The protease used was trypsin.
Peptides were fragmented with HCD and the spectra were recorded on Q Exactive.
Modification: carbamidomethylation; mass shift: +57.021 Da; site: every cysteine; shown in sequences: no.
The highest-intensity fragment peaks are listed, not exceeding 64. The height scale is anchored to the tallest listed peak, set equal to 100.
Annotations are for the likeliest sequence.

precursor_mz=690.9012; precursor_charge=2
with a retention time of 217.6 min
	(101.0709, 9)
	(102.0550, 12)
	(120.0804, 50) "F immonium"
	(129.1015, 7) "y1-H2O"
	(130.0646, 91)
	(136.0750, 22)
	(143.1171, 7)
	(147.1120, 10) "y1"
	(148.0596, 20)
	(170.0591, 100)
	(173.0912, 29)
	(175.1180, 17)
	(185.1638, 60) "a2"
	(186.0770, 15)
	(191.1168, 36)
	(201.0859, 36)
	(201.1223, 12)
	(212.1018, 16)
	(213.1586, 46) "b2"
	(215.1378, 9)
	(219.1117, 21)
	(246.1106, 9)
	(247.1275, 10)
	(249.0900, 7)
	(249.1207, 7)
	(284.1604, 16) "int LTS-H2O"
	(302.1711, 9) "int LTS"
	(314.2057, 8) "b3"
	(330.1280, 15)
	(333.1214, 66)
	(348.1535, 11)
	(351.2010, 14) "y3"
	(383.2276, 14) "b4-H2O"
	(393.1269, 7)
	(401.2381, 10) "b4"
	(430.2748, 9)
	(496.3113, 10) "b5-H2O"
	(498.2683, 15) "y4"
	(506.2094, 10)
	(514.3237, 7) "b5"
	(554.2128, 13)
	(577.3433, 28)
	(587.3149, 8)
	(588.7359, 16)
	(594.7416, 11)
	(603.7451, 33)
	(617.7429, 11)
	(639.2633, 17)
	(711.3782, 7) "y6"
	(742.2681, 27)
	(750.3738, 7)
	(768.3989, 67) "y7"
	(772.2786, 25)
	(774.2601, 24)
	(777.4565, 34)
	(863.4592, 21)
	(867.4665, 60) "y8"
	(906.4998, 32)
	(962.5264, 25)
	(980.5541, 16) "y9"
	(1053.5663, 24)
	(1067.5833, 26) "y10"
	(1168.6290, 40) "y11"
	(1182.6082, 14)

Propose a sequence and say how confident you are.
- VLTSLVGNVFGFK (very likely)

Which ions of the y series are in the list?
y1, y3, y4, y6, y7, y8, y9, y10 and y11.

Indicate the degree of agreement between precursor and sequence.
The m/z calculates to 690.8979, so the error is +4.7 ppm.